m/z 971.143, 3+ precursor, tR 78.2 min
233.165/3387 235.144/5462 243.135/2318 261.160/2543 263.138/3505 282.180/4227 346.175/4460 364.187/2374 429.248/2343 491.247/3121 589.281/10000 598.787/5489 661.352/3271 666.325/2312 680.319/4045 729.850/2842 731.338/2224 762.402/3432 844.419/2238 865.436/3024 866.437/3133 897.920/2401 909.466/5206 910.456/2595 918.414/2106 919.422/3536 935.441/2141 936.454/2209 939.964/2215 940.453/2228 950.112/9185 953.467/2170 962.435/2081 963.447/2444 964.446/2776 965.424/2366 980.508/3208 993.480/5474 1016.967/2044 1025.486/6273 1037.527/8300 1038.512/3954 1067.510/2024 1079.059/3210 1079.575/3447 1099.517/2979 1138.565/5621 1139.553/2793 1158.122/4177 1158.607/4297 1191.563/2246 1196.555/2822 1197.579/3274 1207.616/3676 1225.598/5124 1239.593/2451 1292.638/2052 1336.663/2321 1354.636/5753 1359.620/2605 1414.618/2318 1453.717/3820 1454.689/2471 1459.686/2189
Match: PANIKWGDAGADYVVESTGAFTGIDTAGK (prob. 90%)
Mods: none
Formula: C129H195N33O44
Backbone bonds with an ion: 13 of 28
Protein: glyceraldehyde-3-phosphate dehydrogenase (phosphorylating) (TPI/GAP, D7FP79)
Position in protein: 333-361
Protein's organism: Ectocarpus siliculosus
Order taken from the database: P1-A9, G10-D12, G23-I24, D25-K29
Peak labels:
233.165/3387(unknown) 235.144/5462(unknown) 243.135/2318(unknown) 261.160/2543(unknown) 263.138/3505(unknown) 282.180/4227(unknown) 346.175/4460(unknown) 364.187/2374(unknown) 429.248/2343(unknown) 491.247/3121(y5) 589.281/10000(unknown) 598.787/5489(b12²⁺) 661.352/3271(y7) 666.325/2312(unknown) 680.319/4045(b13²⁺) 729.850/2842(b14²⁺) 731.338/2224(unknown) 762.402/3432(y8) 844.419/2238(unknown) 865.436/3024(b8-NH3) 866.437/3133(b8-NH3+i) 897.920/2401(unknown) 909.466/5206(y9) 910.456/2595(unknown) 918.414/2106(unknown) 919.422/3536(unknown) 935.441/2141(unknown) 936.454/2209(b9-NH3) 939.964/2215(unknown) 940.453/2228(unknown) 950.112/9185(unknown) 953.467/2170(b9) 962.435/2081(unknown) 963.447/2444(unknown) 964.446/2776(unknown) 965.424/2366(unknown) 980.508/3208(y10) 993.480/5474(b10-NH3) 1016.967/2044(unknown) 1025.486/6273(unknown) 1037.527/8300(y11) 1038.512/3954(unknown) 1067.510/2024(unknown) 1079.059/3210(unknown) 1079.575/3447(unknown) 1099.517/2979(unknown) 1138.565/5621(y12) 1139.553/2793(unknown) 1158.122/4177(unknown) 1158.607/4297(unknown) 1191.563/2246(unknown) 1196.555/2822(b12) 1197.579/3274(unknown) 1207.616/3676(y13-H2O) 1225.598/5124(y13) 1239.593/2451(unknown) 1292.638/2052(unknown) 1336.663/2321(y14-H2O) 1354.636/5753(y14) 1359.620/2605(b13) 1414.618/2318(unknown) 1453.717/3820(y15) 1454.689/2471(unknown) 1459.686/2189(unknown)

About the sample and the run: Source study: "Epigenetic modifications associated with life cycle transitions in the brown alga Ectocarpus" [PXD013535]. Species of origin: Ectocarpus siliculosus. Conditions of this sample: strain: Ec32; material: histones from isolated nuclei; extract: acid-extracted histones, SDS-PAGE gel band, protease digest. The protease here was trypsin. Instrument: Q Exactive HF-X (fragmentation by HCD).